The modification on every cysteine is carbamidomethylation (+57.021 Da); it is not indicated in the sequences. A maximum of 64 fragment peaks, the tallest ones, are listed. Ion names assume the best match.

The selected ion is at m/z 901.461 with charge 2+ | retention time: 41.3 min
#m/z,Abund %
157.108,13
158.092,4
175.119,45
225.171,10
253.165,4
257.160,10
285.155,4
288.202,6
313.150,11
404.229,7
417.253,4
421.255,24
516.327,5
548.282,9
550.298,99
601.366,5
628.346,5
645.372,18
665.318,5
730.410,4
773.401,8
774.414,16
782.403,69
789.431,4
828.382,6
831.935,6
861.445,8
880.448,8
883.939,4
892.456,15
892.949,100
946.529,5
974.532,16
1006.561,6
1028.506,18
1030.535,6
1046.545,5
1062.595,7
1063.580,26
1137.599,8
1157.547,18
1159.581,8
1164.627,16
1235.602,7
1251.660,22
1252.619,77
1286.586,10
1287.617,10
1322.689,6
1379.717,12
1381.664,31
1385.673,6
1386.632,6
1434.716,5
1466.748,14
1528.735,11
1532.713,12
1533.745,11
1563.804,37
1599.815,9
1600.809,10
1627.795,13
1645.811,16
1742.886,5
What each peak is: {"y_1 +R": 175.119, "y_3 +FV": 421.255, "y_4 +E": 550.298, "y_5 +D": 665.318, "y_6 +Y": 828.382, "y_8 +SI": 1028.506, "y_9 +E": 1157.547, "y_10 +E": 1286.586, "y_11 +V": 1385.673, "y_12 +F": 1532.713, "y_13 +I": 1645.811, "b_4": 516.327, "b_5 +E": 645.372, "b_6 +E": 774.414, "b_7 +S": 861.445, "b_8 +I": 974.532, "b_9 +Y": 1137.599, "b_10 +D": 1252.619, "b_11 +E": 1381.664, "b_12 +F": 1528.735, "b_13 +V": 1627.795, "y_1-H2O": 157.108, "y_1-NH3": 158.092, "y_2-NH3": 257.160, "y_3-NH3": 404.229, "b_2-NH3": 253.165, "b_5-NH3": 628.346, "b_10-NH3": 1235.602, "a_8": 946.529, "a_13": 1599.815, "parent-H2O^2": 892.456, "parent-NH3^2": 892.949, "a_13 M+1": 1600.809}
Match: RIFVEESIYDEFVR
ID confidence: very strong
Chemical formula: C83H124N20O25
Calculated mass: 1800.9046 Da
Share of listed intensity explained: 65%
Bonds covered: 13 of 13
Protein match: Aldehyde dehydrogenase 1A1 (ALDH1A1, P00352)

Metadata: Derived from Homo sapiens. Experimental condition: run type: fraction series; strain: MHCC97H; material: cells; health: hepatocellular carcinoma; method: Q Exactive, data-dependent LC-MS/MS; fraction: fraction 6. Note that fragmentation was by HCD.